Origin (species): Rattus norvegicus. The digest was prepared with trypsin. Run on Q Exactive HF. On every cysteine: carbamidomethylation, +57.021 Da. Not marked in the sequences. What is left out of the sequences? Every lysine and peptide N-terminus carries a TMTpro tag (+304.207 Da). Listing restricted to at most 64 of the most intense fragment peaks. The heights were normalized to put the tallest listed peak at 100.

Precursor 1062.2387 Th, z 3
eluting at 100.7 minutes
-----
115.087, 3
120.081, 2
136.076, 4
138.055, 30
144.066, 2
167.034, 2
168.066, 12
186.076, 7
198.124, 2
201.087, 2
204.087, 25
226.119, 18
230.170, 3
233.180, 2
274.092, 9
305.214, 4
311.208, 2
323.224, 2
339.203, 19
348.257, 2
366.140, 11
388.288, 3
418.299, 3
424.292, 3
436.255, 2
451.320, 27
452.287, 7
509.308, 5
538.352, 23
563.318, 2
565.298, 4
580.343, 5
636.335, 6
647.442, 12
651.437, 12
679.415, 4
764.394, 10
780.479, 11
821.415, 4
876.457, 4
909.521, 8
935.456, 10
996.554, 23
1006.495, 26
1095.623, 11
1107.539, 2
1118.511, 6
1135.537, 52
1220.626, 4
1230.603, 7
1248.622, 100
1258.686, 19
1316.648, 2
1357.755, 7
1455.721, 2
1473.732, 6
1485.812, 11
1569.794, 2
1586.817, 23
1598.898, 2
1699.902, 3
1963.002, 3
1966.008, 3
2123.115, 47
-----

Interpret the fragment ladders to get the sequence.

The precursor sits at m/z 1062.2387 with charge 3+, so the neutral mass is 3183.694 Da.

The y ladder begins at 19.018 (water plus a proton) and is read from the C-terminus:
y1 451.320: +432.302 = K(+304.21)
y2 538.352: +87.032 = S
y3 651.437: +113.085 = L/I
y4 780.479: +129.042 = E
y5 909.521: +129.042 = E
y6 996.554: +87.033 = S
y7 1095.623: +99.069 = V
y8 1258.686: +163.063 = Y
y9 1357.755: +99.069 = V
y ion 1485.812: +128.057 = tentatively Q, or A + G, order unknown
y ion 1598.898: +113.086 = L/I
Last y ion to MH+: 1585.80 = a stretch of undetermined residues

b series | from N-terminus | start H+ (1.007):
b1 436.255: +435.248 = M with the terminal +304.21
b2 565.298: +129.043 = E
b3 636.335: +71.037 = A
b4 764.394: +128.059 = Q
b5 821.415: +57.021 = G
b6 935.456: +114.041 = N
b7 1006.495: +71.039 = A
b8 1135.537: +129.042 = E
b9 1248.622: +113.085 = L/I
b11 1473.732: +225.110 = tentatively P + Q, order unknown
b12 1586.817: +113.085 = L/I
b13 1699.902: +113.085 = L/I

Reading, N- to C-terminus: MEAQGNAEL[gap 225.110]LL[gap 128.057]VYVSEELSK (unresolved stretches are given as masses). L is written for L/I.

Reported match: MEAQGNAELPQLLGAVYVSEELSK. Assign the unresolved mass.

PQ weighs 225.111, for the gap of 225.110.
GA weighs 128.059, for the gap of 128.057.
Calculated mass 3183.698 Da; observed 3183.694 Da.

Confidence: 99%
Annotation:
mz,ion
451.320,y1
538.352,y2
651.437,y3
780.479,y4
909.521,y5
996.554,y6
1095.623,y7
1258.686,y8
1357.755,y9
1485.812,y11
1598.898,y12
436.255,b1
565.298,b2
636.335,b3
764.394,b4
821.415,b5
935.456,b6
1006.495,b7
1135.537,b8
1248.622,b9
1473.732,b11
1586.817,b12
1699.902,b13
1118.511,b8-NH3
1230.603,b9-H2O
1455.721,b11-H2O
1569.794,b12-NH3
1107.539,a8
1220.626,a9
198.124,int. PQ-CO
201.087,int. EA
226.119,int. PQ
339.203,int. LPQ
452.287,int. LPQL
509.308,int. PQLLG
580.343,int. PQLLGA
136.076,Imm-Y
305.214,whole tag